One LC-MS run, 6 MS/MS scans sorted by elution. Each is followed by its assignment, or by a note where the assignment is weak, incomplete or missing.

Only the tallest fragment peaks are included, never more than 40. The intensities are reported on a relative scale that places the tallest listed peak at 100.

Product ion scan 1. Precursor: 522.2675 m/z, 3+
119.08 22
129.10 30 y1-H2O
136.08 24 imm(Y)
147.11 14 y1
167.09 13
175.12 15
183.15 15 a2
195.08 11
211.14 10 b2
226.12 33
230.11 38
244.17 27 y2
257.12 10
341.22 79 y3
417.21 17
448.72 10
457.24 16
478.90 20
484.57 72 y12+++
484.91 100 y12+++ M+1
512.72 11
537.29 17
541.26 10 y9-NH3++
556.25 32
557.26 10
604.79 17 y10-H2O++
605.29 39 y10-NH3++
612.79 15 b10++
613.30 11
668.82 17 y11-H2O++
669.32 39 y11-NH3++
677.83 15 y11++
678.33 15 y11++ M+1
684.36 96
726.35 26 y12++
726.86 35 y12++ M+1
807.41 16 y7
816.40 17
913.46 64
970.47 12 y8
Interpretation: LPQQQYSGH[+57.0215]QPPK
Posterior probability: 0.70

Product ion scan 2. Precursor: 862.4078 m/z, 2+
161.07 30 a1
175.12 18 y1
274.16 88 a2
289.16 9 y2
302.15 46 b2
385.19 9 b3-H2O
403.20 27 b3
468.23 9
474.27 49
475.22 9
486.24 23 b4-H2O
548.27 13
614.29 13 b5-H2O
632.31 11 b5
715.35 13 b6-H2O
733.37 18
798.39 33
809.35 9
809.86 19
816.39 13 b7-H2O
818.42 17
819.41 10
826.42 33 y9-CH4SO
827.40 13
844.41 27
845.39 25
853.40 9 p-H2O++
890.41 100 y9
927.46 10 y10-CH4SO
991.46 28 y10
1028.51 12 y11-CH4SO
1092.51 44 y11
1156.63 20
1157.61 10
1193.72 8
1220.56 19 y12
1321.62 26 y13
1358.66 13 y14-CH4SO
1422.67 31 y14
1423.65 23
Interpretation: [+57.0215]-MLTTQTTPAGM[+15.9949]SAANR
Posterior probability: 0.60
Alternative assignments: M[+57.0215]LTTQTTPAGM[+15.9949]SAANR [0.05]
Too few site-determining ions to place the modification firmly.

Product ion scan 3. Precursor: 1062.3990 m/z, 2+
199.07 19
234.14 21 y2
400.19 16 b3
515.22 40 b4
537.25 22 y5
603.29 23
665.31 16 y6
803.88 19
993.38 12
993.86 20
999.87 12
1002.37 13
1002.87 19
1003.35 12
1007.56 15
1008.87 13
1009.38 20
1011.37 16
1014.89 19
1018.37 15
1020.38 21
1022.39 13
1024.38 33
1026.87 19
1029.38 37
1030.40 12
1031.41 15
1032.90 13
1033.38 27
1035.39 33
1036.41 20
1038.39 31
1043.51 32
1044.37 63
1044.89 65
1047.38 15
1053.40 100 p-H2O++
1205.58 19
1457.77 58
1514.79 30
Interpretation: QDRDSGAEAEFAEQSSESK with an iron(III) ion in place of three protons (+52.911 Da) (unlocalised)
Posterior probability: 0.40

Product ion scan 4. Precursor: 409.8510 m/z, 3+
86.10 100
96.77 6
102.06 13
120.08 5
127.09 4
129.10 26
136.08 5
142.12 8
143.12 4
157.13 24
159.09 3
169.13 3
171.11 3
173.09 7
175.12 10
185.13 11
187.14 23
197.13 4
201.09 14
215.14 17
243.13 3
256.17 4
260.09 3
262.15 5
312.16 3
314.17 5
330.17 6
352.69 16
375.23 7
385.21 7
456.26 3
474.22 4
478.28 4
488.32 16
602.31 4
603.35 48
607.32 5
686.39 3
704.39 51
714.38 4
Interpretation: not identified

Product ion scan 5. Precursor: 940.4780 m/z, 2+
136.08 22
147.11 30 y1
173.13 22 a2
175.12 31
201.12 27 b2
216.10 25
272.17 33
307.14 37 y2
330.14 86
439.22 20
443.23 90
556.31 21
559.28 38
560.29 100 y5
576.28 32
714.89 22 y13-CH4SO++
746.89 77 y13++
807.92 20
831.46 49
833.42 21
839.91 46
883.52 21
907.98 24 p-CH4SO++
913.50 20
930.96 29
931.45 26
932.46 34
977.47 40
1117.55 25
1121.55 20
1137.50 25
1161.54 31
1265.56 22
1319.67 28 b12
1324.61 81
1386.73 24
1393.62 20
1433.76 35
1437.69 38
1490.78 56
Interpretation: SLADPLM[+15.9949]DHPLLPGVC[+57.0215]K isolated at M+1
Posterior probability: 0.75

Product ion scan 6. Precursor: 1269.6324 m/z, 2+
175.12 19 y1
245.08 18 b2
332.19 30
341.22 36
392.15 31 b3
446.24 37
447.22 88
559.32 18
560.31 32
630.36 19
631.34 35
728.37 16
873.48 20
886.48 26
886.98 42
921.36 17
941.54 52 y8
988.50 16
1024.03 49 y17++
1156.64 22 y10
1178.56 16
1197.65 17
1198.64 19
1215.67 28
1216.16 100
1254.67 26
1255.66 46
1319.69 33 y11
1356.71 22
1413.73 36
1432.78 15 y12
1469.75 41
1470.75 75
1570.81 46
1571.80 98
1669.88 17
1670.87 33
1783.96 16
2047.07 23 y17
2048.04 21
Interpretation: DEFVPLM[+15.9949]QEIYSQPVQESLIR isolated at M+1
Posterior probability: 0.90

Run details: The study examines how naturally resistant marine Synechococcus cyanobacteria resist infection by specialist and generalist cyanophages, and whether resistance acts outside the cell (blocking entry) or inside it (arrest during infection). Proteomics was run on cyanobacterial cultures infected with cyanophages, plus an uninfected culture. Digestion: trypsin. Fragmentation: HCD; instrument: Q Exactive.